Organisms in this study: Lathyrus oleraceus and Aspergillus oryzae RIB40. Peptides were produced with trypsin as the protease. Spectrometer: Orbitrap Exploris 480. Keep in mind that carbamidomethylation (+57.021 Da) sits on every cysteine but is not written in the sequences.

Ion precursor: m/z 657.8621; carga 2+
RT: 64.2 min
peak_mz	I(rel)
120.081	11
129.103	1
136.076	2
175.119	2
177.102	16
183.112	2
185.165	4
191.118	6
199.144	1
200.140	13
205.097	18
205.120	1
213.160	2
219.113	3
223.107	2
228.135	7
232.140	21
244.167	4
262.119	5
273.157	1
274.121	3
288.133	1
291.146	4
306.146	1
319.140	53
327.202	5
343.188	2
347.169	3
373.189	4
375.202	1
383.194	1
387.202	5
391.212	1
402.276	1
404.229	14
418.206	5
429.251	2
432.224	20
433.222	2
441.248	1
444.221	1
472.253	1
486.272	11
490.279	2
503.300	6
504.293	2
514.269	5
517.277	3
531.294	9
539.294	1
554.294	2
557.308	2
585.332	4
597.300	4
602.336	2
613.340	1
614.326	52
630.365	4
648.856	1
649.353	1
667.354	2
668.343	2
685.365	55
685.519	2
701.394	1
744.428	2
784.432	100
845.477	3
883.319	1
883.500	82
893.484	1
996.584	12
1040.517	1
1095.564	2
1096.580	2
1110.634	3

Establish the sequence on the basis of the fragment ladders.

The precursor appears at m/z 657.8621 with charge 2+; its neutral mass is 1313.710 Da.

y ladder (C-terminus first), start = water + proton (19.018):
y1 175.119: +156.101 = R
y2 232.140: +57.021 = G
y3 347.169: +115.029 = D
y5 517.277: +170.108 = a gap that could be A + V, or G + L/I
y6 614.326: +97.049 = P
y7 685.365: +71.039 = A
y8 784.432: +99.067 = V
y9 883.500: +99.068 = V
y10 996.584: +113.084 = L/I
y11 1110.634: +114.050 = N
Gap from the last y ion to MH+: 204.08 = a gap that could be F + G

b series, N-terminal residue first, counted from a proton (1.007):
b2 205.097: +204.090 = a gap that could be F + G
b3 319.140: +114.043 = N
b4 432.224: +113.084 = L/I
b5 531.294: +99.070 = V
b6 630.365: +99.071 = V
b7 701.394: +71.029 = A

Together the steps give [gap 204.090]NLVVAP[gap 170.108]DGR, with each open stretch written as its mass. Each L may be isoleucine.

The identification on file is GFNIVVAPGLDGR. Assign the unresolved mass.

204.090: GF, 204.090 by calculation
170.108: GL, 170.106 by calculation
Whole peptide: calculated 1313.709 Da, measured 1313.710.

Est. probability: 99%
Marked peaks:
| m/z | ion |
|---|---|
| 120.081 | imm(F) |
| 175.119 | y1+ |
| 177.102 | a2+ |
| 185.165 | int IV-CO |
| 199.144 | int VV |
| 200.140 | int NI-CO |
| 205.097 | b2+ |
| 213.160 | int IV |
| 228.135 | int NI |
| 232.140 | y2+ |
| 262.119 | int FN |
| 291.146 | a3+ |
| 319.140 | b3+ |
| 327.202 | int NIV |
| 343.188 | y7++ |
| 347.169 | y3+ |
| 375.202 | int FNI |
| 383.194 | int PGLD |
| 404.229 | a4+ |
| 432.224 | b4+ |
| 490.279 | y10-NH3++ |
| 503.300 | a5+ |
| 514.269 | b5-NH3+ |
| 517.277 | y5+ |
| 531.294 | b5+ |
| 597.300 | y6-NH3+ |
| 613.340 | b6-NH3+ |
| 614.326 | y6+ |
| 630.365 | b6+ |
| 648.856 | precursor-H2O++ |
| 649.353 | precursor-NH3++ |
| 667.354 | y7-H2O+ |
| 668.343 | y7-NH3+ |
| 685.365 | y7+ |
| 701.394 | b7+ |
| 784.432 | y8+ |
| 883.500 | y9+ |
| 996.584 | y10+ |
| 1110.634 | y11+ |
Probable co-eluting peptide: FASYTNDIALAK/2 at m/z 657.34, with b2+ 219.113, b3+ 306.146, y7+ 744.428, y8+ 845.477, y10+ 1095.564